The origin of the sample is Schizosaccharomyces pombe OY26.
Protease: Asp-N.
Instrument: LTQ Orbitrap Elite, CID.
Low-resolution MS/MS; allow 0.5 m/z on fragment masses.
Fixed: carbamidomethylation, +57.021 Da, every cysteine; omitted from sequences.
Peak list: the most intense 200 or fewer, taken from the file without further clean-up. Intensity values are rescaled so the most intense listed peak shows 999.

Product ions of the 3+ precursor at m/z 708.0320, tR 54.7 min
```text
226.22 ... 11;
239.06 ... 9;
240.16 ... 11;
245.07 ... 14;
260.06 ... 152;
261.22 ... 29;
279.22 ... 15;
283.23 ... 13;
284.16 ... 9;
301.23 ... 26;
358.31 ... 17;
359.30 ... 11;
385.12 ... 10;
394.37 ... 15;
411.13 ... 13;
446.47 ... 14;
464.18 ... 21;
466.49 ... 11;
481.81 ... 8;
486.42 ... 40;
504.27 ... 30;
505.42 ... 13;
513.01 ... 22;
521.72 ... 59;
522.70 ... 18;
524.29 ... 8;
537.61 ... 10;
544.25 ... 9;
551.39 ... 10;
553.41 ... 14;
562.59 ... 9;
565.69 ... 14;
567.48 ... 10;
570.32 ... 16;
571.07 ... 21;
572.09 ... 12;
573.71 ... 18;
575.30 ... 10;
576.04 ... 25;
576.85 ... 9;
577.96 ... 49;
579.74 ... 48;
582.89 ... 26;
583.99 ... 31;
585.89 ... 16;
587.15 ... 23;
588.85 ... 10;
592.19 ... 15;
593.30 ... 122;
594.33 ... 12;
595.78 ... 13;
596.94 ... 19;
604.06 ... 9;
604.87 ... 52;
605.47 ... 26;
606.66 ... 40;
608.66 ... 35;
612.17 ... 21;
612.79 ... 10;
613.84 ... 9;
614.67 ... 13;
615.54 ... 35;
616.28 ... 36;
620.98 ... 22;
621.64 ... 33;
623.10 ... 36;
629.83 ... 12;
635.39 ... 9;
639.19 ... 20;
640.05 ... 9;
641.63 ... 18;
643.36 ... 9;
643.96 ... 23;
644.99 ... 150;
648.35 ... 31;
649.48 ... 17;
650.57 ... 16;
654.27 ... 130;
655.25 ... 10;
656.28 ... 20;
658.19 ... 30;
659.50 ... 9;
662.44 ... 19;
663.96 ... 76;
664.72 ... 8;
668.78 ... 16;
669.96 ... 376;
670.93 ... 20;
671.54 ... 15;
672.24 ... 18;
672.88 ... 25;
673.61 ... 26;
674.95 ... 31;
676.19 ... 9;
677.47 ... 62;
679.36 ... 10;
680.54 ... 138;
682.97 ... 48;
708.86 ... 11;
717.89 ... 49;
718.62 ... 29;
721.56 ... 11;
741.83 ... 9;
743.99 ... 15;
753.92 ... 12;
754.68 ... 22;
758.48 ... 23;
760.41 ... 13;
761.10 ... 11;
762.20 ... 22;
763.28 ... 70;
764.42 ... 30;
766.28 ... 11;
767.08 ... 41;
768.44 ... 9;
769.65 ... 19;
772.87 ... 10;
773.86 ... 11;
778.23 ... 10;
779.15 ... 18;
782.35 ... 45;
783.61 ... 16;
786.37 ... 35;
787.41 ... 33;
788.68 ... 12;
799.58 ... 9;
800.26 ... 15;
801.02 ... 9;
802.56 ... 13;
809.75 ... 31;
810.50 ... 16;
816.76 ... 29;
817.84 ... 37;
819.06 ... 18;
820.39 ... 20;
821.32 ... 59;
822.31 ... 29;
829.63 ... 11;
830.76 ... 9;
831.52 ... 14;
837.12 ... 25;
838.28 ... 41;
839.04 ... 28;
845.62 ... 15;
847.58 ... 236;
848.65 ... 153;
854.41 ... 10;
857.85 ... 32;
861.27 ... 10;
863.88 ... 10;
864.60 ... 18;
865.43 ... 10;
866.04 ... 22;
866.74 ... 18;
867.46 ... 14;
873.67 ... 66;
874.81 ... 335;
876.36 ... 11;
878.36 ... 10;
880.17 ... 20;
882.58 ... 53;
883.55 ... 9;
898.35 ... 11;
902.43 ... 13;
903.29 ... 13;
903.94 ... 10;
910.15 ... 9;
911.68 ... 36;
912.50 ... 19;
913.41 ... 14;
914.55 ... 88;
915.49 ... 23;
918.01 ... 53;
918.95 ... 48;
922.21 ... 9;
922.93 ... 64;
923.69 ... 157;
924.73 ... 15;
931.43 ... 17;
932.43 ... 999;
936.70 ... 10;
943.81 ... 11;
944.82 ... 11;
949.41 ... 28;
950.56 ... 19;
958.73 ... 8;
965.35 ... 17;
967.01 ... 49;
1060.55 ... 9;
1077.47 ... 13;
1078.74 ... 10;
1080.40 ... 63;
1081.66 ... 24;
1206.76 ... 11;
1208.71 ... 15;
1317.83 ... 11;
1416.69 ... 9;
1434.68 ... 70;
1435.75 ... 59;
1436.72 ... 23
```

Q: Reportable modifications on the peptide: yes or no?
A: No, none to report.

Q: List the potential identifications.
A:
- DGQKPFLKKDSDFKEVPSG	confident

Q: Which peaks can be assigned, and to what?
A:
y3	260.06
y6	616.28
y7	763.28
y10	1080.40
y11^2	604.87
y15^2	847.58
y16^2	911.68
y18^3	669.96
b7	786.37
b8	914.55
b9^2	521.72
b12^2	680.54
b14^2	817.84
b15^2	882.58
b16^2	932.43
b17^3	654.27
b6-NH3	656.28
y17-H2O^3 or y17-NH3^3	644.99
y7 13C	764.42
b8 13C	915.49